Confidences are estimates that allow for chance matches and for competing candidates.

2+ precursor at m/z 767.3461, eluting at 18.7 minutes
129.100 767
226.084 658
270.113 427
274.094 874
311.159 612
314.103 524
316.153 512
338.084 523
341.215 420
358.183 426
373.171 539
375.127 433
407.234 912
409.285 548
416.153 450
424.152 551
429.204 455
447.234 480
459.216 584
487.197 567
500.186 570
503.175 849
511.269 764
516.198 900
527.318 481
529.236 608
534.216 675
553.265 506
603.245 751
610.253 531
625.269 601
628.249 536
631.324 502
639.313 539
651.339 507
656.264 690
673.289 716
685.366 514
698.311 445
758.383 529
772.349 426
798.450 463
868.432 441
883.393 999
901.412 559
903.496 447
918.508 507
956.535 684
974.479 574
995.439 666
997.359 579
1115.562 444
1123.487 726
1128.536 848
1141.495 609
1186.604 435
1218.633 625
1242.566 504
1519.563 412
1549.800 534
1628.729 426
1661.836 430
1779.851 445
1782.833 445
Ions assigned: 534.216 (y5), 974.479 (y9), 416.153 (b4), 503.175 (b5 +S), 673.289 (b7 +GI), 901.412 (b9 +DL), 1128.536 (b11 +VQ), 1242.566 (b12 +N), 274.094 (y3-H2O), 516.198 (y5-H2O), 656.264 (b7-NH3), 883.393 (b9-H2O), 373.171 (int(DSGI))
Likeliest peptide: GQDDSGIDLVQNSEG
Probability correct: 99%
Could also be: none found
Molecular formula: C60H96N18O29
Calculated monoisotopic mass: 1532.6591 Da
Intensity explained: 25%
Backbone bonds with an ion: 8 of 14
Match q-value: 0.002
Organism: Homo sapiens
Order taken from the database: G1-D4, D8-L9, S13-G15

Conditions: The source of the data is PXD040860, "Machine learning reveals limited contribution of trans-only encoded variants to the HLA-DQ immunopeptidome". The biological source of the sample is Homo sapiens. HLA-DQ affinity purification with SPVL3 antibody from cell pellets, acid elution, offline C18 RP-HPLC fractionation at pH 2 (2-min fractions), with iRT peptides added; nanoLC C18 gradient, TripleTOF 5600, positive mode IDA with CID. Experimental condition: run type: fraction series; strain: IHW09075; material: HLA-homozygous B lymphoblastoid cells; medium: RPMI with 15% fetal bovine serum and sodium pyruvate; extract: HLA-DQ-bound peptides (SPVL3 antibody affinity eluate); fraction: RP-HPLC fraction 19. Prep note: protease digestion skipped. The instrument in this experiment was TripleTOF 5600.